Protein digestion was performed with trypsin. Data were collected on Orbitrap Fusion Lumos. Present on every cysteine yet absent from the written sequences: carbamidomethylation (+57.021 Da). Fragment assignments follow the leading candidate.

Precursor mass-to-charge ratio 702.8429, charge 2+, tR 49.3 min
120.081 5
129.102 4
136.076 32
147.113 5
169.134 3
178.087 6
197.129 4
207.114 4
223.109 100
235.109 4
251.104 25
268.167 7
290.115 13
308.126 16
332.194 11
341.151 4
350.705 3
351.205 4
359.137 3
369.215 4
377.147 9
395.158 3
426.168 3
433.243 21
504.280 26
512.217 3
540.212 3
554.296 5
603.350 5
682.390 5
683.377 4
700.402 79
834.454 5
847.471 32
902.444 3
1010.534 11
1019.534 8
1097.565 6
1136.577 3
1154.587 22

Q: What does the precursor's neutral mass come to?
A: The neutral mass is 1403.671 Da, from (m/z − 1.00728) × 2.

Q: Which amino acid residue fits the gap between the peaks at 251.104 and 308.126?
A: The distance between the peaks is 57.022, which fits the residue mass of glycine (G), 57.021.

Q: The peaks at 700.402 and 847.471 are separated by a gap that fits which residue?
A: Difference 147.069, in line with phenylalanine (F) (residue mass 147.068).

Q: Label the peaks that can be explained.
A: 120.081 is immonium F, 129.102 is y1-H2O, 136.076 is immonium Y, 147.113 is y1, 169.134 is internal PV-CO, 197.129 is internal PV, 223.109 is a2, 251.104 is b2, 268.167 is internal PVA, 290.115 is b3-H2O, 308.126 is b3, 332.194 is y3, 350.705 is y7^2, 369.215 is internal PVAT, 377.147 is b4-H2O, 395.158 is b4, 433.243 is y4, 504.280 is y5, 540.212 is b5-H2O, 554.296 is internal PVATGQ, 603.350 is y6, 682.390 is y7-H2O, 683.377 is y7-NH3, 700.402 is y7, 847.471 is y8, 1010.534 is y9, 1097.565 is y10, 1136.577 is y11-H2O, 1154.587 is y11

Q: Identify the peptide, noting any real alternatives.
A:
#1 SYGSYFPVATGQK [99%]

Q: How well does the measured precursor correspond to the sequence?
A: Against the calculated m/z of 702.8433, the error is -0.6 ppm.

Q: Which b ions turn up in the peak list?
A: b2, b3 and b4.

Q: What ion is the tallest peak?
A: At m/z 223.109 the ion is a2, which denotes the first 2 residues (SY), charge 1+, minus CO.